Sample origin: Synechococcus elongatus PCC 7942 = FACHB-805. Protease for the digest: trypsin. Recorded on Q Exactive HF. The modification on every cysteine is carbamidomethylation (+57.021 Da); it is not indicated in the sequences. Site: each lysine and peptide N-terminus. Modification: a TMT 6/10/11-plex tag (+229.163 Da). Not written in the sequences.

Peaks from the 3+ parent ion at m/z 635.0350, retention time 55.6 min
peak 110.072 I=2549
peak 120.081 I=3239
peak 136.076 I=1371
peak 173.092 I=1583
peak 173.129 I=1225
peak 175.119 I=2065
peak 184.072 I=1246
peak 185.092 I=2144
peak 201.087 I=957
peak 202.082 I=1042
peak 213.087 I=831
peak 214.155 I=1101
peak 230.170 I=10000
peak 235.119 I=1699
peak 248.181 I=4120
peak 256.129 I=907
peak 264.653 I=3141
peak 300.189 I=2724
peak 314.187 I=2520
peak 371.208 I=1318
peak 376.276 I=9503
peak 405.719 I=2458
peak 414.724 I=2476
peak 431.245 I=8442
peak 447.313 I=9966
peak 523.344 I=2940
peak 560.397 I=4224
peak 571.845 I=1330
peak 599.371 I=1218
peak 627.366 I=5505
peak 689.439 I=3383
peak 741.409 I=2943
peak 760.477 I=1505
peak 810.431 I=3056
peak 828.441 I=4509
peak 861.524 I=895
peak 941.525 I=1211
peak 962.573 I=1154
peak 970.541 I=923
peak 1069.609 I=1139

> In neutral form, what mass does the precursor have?
By the relation M = (m/z − 1.00728) × 3, M is 1902.083 Da.

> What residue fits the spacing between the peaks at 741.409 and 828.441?
Gap 87.032: serine (S), residue mass 87.032.

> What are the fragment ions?
376.276 [y1] | 447.313 [y2] | 560.397 [y3] | 689.439 [y4] | 760.477 [y5] | 861.524 [y6] | 962.573 [y7] | 431.245 [b2] | 627.366 [b4] | 741.409 [b5] | 828.441 [b6] | 941.525 [b7] | 810.431 [b6-18] | 599.371 [a4] | 173.092 [TA internal] | 184.072 [NS-18 internal] | 201.087 [AE internal] | 202.082 [NS internal] | 230.170 [cleaved tag]

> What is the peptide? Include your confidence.
SNPVNSITTAELAK
Conf.: confident, 99%
Other possibilities: none in contention

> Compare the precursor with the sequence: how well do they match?
Calculated m/z: 635.0349; error: +0.2 ppm.

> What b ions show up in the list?
b2, b4, b5, b6 and b7.